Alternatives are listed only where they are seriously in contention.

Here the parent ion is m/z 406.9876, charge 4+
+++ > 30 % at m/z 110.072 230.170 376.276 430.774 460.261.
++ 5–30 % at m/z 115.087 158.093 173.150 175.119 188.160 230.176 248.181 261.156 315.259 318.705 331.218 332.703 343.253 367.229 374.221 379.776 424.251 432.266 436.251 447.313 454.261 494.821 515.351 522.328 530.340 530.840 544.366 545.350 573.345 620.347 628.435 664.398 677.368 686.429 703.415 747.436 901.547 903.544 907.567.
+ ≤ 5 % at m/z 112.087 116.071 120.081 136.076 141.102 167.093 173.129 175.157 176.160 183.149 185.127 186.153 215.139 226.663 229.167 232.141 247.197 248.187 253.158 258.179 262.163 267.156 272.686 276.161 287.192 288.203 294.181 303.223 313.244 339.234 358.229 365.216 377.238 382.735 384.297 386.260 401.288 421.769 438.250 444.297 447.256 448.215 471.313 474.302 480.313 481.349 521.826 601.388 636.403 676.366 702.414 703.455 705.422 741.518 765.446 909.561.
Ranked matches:
#1 [TMT6plex]-HSPLTQMGPAK[TMT6plex] [very strong]
Mods: a TMT 6/10/11-plex tag on the N-terminus and a TMT 6/10/11-plex tag on K11; Formula: C66[13C]8H123N17[15N]2O19S; Monoisotopic mass: 1623.9172 Da; Error: +2.5 ppm; Bonds covered: 10 of 10; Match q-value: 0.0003; Protein match: Small ribosomal subunit protein bS1m (MRPS28, Q9Y2Q9); Organism: Homo sapiens; Measured neutral mass: 1623.921 Da; Order not fixed by the main ion series: none
Ion assignments:
230.170 intact tag
110.072 immonium H
376.276 y(1)
447.313 y(2)
454.261 b(2)
374.221 b(5)-H2O++
544.366 y(3)
367.229 b(1)
332.703 b(4)++
436.251 b(2)-H2O
747.436 b(5)-H2O
664.398 b(4)
601.388 y(4)
636.403 a(4)
267.156 b(3)-H2O++
276.161 b(3)++
272.686 y(3)++
438.250 b(6)-H2O++
765.446 b(5)
339.234 a(1)
447.256 b(6)++

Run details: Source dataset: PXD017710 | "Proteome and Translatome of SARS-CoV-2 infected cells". The sample was sourced from Homo sapiens. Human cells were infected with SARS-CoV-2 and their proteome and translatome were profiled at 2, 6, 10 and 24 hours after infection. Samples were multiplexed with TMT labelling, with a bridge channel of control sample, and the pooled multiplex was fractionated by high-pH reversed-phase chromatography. Protease used: trypsin. MS instrument: Q Exactive HF | fragmentation: HCD.